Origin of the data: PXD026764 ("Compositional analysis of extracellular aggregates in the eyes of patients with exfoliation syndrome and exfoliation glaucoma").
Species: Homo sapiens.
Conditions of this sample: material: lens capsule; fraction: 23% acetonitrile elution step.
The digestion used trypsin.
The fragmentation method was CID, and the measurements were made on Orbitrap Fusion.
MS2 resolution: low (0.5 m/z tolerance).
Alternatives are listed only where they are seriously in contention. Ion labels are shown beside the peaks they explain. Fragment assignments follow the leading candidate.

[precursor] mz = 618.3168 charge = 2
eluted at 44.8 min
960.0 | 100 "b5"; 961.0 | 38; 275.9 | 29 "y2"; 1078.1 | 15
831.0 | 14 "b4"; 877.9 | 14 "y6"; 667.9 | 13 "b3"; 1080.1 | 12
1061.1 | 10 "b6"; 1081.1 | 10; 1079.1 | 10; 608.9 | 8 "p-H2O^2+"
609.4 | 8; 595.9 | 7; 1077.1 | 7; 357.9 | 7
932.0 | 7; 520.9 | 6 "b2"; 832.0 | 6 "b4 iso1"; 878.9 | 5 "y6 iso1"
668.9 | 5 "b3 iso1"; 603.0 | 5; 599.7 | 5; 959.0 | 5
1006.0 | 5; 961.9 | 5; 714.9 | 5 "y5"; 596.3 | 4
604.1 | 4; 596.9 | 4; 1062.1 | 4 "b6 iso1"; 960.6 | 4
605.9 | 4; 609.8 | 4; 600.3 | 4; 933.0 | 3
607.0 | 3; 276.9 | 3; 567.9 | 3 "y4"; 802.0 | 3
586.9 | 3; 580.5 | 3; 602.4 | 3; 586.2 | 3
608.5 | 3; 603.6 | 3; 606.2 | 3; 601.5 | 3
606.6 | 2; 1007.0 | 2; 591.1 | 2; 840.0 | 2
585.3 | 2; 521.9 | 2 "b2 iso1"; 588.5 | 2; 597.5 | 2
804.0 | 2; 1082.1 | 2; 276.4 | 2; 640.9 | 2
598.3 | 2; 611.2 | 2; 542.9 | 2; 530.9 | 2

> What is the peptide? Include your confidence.
(tmt)-QYFYETR (90%)